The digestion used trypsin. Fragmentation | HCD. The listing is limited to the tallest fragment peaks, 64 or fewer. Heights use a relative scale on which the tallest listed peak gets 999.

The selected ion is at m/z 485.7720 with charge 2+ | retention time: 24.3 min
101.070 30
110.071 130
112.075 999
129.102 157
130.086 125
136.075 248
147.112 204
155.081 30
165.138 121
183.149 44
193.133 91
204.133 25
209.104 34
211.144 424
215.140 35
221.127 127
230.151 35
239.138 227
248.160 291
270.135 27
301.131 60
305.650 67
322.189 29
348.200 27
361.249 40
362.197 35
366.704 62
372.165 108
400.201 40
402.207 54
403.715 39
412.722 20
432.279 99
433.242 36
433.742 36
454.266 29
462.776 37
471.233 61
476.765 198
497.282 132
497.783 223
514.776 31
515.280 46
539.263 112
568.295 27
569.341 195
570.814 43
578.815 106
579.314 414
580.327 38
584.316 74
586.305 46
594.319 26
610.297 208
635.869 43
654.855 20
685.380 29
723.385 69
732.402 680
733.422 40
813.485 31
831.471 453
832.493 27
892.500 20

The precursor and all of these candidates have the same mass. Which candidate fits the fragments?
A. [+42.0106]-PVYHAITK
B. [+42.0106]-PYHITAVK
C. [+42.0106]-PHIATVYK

A, i.e. [+42.0106]-PVYHAITK.

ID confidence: 0.99
Peak annotations: 112.075 = a1; 732.402 = y6; 831.471 = y7; 211.144 = a2; 248.160 = y2; 136.075 = Imm-Y; 239.138 = b2; 610.297 = b5; 147.112 = y1; 476.765 = p-H2O²⁺; 569.341 = y5; 129.102 = y1-H2O; 110.071 = Imm-H; 221.127 = b2-H2O; 130.086 = y1-NH3; 539.263 = b4; 372.165 = int. YHA; 432.279 = y4; 723.385 = b6; 305.650 = b5²⁺; 366.704 = y6²⁺; 471.233 = int. VYHA; 301.131 = int. YH; 402.207 = b3; 361.249 = y3; 403.715 = b7-H2O²⁺; 362.197 = b6²⁺; 215.140 = int. IT; 230.151 = y2-H2O; 209.104 = int. HA; 322.189 = int. HAI; 270.135 = b4²⁺; 412.722 = b7²⁺